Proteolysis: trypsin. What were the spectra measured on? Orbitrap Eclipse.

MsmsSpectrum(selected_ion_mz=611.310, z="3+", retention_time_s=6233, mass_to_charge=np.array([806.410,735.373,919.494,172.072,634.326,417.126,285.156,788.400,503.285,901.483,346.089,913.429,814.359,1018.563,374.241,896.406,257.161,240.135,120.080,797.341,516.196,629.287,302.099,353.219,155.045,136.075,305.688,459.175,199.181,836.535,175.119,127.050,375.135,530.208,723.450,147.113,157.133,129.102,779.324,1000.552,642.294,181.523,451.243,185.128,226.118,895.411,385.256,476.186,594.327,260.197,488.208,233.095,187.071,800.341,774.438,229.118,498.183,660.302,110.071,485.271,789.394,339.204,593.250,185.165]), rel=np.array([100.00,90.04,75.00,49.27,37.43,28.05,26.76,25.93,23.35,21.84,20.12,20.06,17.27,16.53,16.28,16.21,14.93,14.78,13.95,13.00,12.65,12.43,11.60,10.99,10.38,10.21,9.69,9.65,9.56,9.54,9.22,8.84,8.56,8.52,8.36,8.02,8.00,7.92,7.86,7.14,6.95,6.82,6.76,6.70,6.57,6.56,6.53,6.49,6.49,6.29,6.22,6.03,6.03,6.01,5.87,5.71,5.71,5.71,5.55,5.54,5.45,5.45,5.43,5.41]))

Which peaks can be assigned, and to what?
* 129.10 = y1-H2O
* 147.11 = y1
* 155.05 = b2-NH3
* 157.13 = int. LA-CO
* 172.07 = b2
* 185.13 = int. LA
* 187.07 = int. DA
* 229.12 = int. LD
* 233.10 = int. TM
* 257.16 = a3
* 260.20 = y2
* 285.16 = b3
* 302.10 = int. DDA
* 346.09 = int. DDD
* 374.24 = y3
* 375.14 = int. MEN
* 417.13 = int. DDDA
* 451.24 = y8-H2O^2+
* 459.18 = int. LDDD
* 485.27 = y4-H2O
* 503.29 = y4
* 634.33 = y5
* 735.37 = y6
* 788.40 = y7-H2O
* 797.34 = b8-NH3
* 806.41 = y7
* 814.36 = b8
* 895.41 = b9-H2O
* 896.41 = b9-NH3
* 901.48 = y8-H2O
* 913.43 = b9
* 919.49 = y8
* 1000.55 = y9-H2O
* 1018.56 = y9

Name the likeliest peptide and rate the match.
GNILDDDAVLATMENLK
Assignment confidence: confident, 99%

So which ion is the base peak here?
m/z 806.410 is labelled y7, which refers to the last 7 residues (ATMENLK), charge 1+.

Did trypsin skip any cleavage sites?
Missed sites: 0.